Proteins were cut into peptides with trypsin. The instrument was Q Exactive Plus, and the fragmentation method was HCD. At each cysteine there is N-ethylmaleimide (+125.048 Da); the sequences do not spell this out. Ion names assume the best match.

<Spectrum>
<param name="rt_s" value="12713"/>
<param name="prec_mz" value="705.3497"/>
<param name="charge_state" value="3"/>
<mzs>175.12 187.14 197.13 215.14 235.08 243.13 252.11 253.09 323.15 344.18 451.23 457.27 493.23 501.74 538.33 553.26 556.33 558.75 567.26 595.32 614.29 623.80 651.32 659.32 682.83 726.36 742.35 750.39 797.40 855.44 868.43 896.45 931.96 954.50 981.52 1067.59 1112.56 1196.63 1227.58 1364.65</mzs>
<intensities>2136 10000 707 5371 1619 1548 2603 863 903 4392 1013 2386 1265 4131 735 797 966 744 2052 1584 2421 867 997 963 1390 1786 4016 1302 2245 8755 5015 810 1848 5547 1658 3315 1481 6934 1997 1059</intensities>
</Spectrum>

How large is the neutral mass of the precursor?
The value is 2113.027 Da, the product of (m/z − 1.00728) and 3.

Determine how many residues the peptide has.
A total of 19 residues.

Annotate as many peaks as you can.
y8 at 868.43, b9(2+) at 501.74, b2 at 252.11, y11(2+) at 614.29, y7 at 797.40, y1 at 175.12, b10(2+) at 567.26, y11 at 1227.58, y17(2+) at 931.96, y6 at 726.36, y9 at 981.52, b2-NH3 at 235.08, y5 at 595.32, y10 at 1112.56, y12(2+) at 682.83, b7 at 750.39, b9-NH3(2+) at 493.23, y12 at 1364.65, b6 at 651.32, b12(2+) at 659.32, b3 at 323.15, b11(2+) at 623.80, internal-HD at 253.09, y16(2+) at 896.45, b10-NH3(2+) at 558.75

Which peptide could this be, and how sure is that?
NHATNIVHDMIAAMGSYIR, probability 99%
Likely interfering peptide: TIELVLQYFER (2+), giving b2 at 215.14, b3 at 344.18, y3 at 451.23, b4 at 457.27, b5 at 556.33, y5 at 742.35, y6 at 855.44, y7 at 954.50, y8 at 1067.59, y9 at 1196.63